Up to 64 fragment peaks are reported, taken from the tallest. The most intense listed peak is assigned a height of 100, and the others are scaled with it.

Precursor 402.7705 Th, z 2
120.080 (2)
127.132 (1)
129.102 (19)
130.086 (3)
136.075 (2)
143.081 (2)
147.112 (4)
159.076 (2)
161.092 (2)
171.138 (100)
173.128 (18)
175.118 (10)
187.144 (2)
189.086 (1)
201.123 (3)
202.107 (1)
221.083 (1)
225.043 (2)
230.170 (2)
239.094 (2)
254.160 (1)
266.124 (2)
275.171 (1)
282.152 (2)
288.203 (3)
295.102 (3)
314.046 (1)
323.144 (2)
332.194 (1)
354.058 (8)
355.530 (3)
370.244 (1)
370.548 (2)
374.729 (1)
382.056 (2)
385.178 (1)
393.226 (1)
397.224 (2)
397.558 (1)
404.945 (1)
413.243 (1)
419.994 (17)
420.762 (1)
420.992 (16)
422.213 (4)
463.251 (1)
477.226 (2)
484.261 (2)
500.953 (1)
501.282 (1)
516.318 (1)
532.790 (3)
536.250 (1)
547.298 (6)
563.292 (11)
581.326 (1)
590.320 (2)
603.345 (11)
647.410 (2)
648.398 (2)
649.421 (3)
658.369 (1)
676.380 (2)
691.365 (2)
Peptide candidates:
  KVIAVFK, probability 60%
Precursor neutral mass: 803.526 Da
Explained peaks:
y1	147.11
y1-H2O	129.10
y1-NH3	130.09
F immonium	120.08

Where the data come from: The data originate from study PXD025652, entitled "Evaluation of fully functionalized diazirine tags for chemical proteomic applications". The sample was prepared from Homo sapiens. The protein sample was treated with trypsin for digestion. Instrument: Orbitrap Fusion Lumos (fragmentation by HCD).